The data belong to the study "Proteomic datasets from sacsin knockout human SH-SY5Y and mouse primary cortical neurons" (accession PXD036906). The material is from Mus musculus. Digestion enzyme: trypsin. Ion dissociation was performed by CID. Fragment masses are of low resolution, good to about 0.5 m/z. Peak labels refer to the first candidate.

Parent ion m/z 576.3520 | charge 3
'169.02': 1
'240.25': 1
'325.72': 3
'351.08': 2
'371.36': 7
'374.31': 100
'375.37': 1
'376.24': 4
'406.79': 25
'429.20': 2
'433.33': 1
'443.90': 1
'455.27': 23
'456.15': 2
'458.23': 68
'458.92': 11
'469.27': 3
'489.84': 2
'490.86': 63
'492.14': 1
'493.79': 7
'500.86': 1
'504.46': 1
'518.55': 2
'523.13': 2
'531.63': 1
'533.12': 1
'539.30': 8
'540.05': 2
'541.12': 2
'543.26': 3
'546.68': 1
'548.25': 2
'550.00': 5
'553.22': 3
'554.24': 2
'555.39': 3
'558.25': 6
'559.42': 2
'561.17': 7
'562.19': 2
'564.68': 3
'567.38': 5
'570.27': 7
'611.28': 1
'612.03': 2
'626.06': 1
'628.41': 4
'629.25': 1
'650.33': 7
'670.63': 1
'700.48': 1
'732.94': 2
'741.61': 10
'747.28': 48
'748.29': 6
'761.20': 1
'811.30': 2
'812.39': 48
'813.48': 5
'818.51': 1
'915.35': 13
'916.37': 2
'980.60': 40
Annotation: 553.22 y5 | 650.33 y6 +P | 325.72 y6++ | 747.28 y7 +P | 374.31 y7++ | 915.35 y9 +PA | 458.23 y9++ | 493.79 y10++ +A | 628.41 b4 | 741.61 b5 +L | 812.39 b6 +A | 406.79 b6++ | 455.27 b7++ +P | 980.60 b8 +A | 490.86 b8++ | 629.25 b4 M+1 | 748.29 y7 M+1 | 813.48 b6 M+1 | 916.37 y9 M+1
ID: (+229.16)-LTLALAPAPPPPPSR [0.99]
PTMs: a TMT 6/10/11-plex tag on the N-terminus; Formula: C78[13C]4H136N19[15N]O20; Calculated monoisotopic mass: 1726.0344 Da; Precursor mass error: -0.2 ppm; Cleavages seen: 7 of 14; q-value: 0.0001; Protein: Proline rich 36 (Prr36, E9PV26); Precursor neutral mass: 1726.034 Da